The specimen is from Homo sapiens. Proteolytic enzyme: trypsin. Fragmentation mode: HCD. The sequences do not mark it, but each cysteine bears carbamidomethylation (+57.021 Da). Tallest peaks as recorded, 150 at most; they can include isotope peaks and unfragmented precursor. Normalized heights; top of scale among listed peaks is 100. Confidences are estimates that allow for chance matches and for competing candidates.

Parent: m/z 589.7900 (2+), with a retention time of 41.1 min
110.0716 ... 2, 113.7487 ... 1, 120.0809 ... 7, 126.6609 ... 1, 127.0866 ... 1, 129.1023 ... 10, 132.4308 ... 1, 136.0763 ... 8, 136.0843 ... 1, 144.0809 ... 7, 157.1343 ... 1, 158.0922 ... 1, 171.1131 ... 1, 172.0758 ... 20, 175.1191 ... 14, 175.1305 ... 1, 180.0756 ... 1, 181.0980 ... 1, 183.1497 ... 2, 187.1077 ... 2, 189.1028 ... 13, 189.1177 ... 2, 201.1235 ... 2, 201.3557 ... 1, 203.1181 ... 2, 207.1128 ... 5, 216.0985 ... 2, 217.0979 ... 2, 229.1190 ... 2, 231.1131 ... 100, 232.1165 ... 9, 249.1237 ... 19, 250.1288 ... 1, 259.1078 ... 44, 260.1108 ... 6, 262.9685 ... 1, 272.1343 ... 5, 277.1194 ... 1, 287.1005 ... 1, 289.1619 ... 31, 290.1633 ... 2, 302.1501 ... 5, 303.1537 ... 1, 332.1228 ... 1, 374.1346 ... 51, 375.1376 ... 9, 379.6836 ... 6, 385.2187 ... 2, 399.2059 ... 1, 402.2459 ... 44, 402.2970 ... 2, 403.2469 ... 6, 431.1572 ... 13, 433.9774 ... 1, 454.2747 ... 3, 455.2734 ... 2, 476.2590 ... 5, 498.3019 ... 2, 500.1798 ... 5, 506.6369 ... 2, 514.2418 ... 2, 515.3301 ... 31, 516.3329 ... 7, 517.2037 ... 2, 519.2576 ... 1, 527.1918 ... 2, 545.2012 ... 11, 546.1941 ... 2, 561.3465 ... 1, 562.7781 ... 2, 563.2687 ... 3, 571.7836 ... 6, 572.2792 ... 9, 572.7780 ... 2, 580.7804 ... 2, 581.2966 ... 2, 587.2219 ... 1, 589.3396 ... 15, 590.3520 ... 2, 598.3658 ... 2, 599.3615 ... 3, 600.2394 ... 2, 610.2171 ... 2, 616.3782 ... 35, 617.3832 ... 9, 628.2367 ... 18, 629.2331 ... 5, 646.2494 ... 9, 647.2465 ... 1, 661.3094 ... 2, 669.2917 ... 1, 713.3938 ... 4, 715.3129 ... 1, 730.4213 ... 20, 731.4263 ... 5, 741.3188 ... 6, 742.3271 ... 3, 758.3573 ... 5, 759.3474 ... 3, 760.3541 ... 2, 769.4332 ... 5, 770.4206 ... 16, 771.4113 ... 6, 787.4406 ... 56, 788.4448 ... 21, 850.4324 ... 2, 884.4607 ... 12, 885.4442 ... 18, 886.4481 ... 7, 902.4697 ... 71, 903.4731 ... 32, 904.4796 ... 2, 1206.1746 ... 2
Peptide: (+42.01)-SFDGNTLLNR, 90%
Mods: acetylation on the N-terminus | Theoretical neutral mass: 1177.5728 Da | Precursor mass error: -6.2 ppm | Cleavages seen: 8 of 9 | Species: Homo sapiens | Residues the ladder does not order: S1-F2
Fragment matches: 120.0809 is F immonium, 158.0922 is y1-NH3, 175.1191 is y1, 216.0985 is internal NT, 249.1237 is a2, 250.1288 is a2 M+1, 259.1078 is b2-H2O, 260.1108 is b2-H2O M+1, 272.1343 is y2-NH3, 277.1194 is b2, 287.1005 is internal DGN, 289.1619 is y2, 290.1633 is y2 M+1, 374.1346 is b3-H2O, 375.1376 is b3-H2O M+1, 385.2187 is y3-NH3, 402.2459 is y3, 403.2469 is y3 M+1, 431.1572 is b4-H2O, 498.3019 is y4-NH3, 515.3301 is y4, 516.3329 is y4 M+1, 545.2012 is b5-H2O, 598.3658 is y5-H2O, 616.3782 is y5, 617.3832 is y5 M+1, 646.2494 is b6-H2O, 713.3938 is y6-NH3, 730.4213 is y6, 731.4263 is y6 M+1, 769.4332 is y7-H2O, 770.4206 is y7-NH3, 787.4406 is y7, 788.4448 is y7 M+1, 884.4607 is y8-H2O, 885.4442 is y8-NH3, 886.4481 is y8-NH3 M+1, 902.4697 is y8, 903.4731 is y8 M+1, 904.4796 is y8 M+2